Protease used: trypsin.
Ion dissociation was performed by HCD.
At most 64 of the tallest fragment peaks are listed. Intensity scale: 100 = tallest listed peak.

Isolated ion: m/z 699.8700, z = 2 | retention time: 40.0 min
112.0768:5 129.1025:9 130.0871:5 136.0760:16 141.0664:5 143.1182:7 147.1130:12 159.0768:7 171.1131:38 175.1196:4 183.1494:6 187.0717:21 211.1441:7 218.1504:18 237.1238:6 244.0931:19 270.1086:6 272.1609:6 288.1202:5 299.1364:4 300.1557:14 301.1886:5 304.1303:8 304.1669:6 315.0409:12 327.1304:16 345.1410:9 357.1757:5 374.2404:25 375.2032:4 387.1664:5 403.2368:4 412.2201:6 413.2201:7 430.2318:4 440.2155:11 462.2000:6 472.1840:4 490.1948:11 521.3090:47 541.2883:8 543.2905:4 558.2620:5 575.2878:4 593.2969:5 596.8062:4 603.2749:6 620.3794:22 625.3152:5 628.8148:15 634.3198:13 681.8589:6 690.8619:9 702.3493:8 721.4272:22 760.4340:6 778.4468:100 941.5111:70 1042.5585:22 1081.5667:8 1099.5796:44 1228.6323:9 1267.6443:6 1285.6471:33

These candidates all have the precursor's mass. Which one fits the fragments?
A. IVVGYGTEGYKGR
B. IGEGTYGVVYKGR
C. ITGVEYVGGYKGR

Answer: B
Series b and y, matched ions: 2 for A, 11 for B and 3 for C.

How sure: highly likely, 85%
Identified fragments:
immonium Y: 136.0760
int. GT-H2O: 141.0664
a2: 143.1182
int. GT: 159.0768
b2: 171.1131
y1: 175.1196
int. GE: 187.0717
int. GEG: 244.0931
int. EGT-H2O: 270.1086
a3: 272.1609
int. EGT: 288.1202
b3: 300.1557
int. GEGT: 345.1410
b4: 357.1757
b5-H2O: 440.2155
y10-H2O++: 541.2883
b11-H2O++: 575.2878
b6-H2O: 603.2749
y12-H2O++: 634.3198
prec-H2O++: 690.8619
y6: 721.4272
y7: 778.4468
y8: 941.5111
y9: 1042.5585
y10-H2O: 1081.5667
y10: 1099.5796
y11: 1228.6323
y12-H2O: 1267.6443
y12: 1285.6471